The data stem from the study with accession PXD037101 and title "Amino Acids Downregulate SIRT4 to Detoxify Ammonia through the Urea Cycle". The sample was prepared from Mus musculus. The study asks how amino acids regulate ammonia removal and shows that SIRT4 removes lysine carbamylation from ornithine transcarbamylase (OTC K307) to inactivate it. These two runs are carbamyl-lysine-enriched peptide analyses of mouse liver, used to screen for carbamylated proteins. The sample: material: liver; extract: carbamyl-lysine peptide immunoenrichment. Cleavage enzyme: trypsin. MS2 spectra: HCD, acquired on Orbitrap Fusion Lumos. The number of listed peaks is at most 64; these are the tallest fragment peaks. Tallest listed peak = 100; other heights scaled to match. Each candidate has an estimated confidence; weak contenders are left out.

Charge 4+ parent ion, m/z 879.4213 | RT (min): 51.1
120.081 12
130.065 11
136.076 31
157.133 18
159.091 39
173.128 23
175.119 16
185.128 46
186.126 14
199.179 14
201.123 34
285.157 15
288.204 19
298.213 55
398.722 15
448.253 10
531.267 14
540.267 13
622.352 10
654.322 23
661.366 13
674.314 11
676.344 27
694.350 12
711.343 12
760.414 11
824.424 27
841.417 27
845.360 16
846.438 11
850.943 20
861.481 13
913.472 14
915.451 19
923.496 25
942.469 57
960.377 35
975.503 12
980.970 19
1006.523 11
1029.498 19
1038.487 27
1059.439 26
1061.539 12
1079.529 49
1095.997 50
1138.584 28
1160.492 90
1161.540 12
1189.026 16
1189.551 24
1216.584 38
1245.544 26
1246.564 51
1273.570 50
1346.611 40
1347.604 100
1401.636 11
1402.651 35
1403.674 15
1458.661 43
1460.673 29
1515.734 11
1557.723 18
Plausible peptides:
#1 YPIEHGIITNWDDMEK[Carbamidomethyl]IWHHTFYNELR (prob. 90%)
Mods: carbamidomethylation on K16 | Calculated monoisotopic mass: 3513.6564 Da | Mass error: -0.1 ppm | Explained intensity: 41% | Backbone bonds with an ion: 16 of 26 | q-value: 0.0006 | Measured neutral mass: 3513.656 Da
Peaks accounted for: y1 +R (175.119) | y2 +L (288.204) | y5 +YNE (694.350) | y6 +F (841.417) | y7 +T (942.469) | y8 +H (1079.529) | y8²⁺ (540.267) | y9 +H (1216.584) | y10 +W (1402.651) | y11 +I (1515.734) | y12²⁺ +K[Carbamidomethyl] (850.943) | y13²⁺ +E (915.451) | y14²⁺ +M (980.970) | y14³⁺ (654.322) | y15²⁺ +D (1038.487) | y16²⁺ +D (1095.997) | y17²⁺ +W (1189.026) | b8 (923.496) | b10 +TN (1138.584) | y5-H2O (676.344) | y8-H2O²⁺ (531.267) | y15-H2O²⁺ (1029.498) | b9-H2O (1006.523) | b12-H2O²⁺ (711.343) | immonium F (120.081) | immonium Y (136.076) | immonium W (159.091)